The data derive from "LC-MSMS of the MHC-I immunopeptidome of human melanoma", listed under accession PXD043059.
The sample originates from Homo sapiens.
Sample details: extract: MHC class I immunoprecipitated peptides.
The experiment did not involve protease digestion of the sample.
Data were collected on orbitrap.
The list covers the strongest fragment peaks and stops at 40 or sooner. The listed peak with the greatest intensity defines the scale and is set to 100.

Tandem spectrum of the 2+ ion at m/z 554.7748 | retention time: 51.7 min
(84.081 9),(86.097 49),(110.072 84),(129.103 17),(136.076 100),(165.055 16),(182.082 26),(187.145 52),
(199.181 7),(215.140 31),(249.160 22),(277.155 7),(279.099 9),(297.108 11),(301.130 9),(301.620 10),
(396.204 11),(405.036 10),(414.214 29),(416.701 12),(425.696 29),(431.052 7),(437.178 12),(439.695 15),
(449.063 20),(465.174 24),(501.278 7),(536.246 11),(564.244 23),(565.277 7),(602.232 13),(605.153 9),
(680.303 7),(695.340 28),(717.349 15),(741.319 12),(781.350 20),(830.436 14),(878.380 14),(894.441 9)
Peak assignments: immonium L/I = 86.097, immonium H = 110.072, immonium Y = 136.076, a2 = 249.160, b2 = 277.155, internal YH = 301.130, b3-H2O = 396.204, b3 = 414.214, y7(2+) = 416.701, b7(2+) = 439.695, internal HPDD = 465.174, internal PDDHV = 564.244, y6 = 695.340, b6 = 741.319, b7 = 878.380
Proposed sequence: LYHPDDHVL 98%
Modifications: none
Elemental formula: C51H73N13O15
Matched intensity: 54%
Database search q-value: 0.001
From protein: Translation initiation factor eIF2B subunit beta (EIF2B2, P49770)
Position in protein: 343-351
Species: Homo sapiens
Neutral mass: 1107.535 Da
Order not shown by the fragments: L1-Y2, P4-D6, V8-L9